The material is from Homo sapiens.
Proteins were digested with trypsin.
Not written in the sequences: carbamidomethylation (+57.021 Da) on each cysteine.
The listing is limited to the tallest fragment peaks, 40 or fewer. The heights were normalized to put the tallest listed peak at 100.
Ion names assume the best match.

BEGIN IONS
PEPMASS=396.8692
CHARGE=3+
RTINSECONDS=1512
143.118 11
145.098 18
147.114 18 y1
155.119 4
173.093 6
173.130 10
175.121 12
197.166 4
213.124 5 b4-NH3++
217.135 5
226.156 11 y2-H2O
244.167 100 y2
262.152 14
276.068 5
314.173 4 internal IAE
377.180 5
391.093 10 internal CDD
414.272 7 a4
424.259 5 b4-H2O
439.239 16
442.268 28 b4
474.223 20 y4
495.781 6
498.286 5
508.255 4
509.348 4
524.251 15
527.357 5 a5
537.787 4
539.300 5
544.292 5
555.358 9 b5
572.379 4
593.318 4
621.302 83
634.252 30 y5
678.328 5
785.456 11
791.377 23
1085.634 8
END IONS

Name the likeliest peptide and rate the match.
KIAELCDDPK
Probability: 0.99
Competing matches: none in contention

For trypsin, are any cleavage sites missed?
1, located after K1.

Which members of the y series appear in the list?
y1, y2, y4 and y5.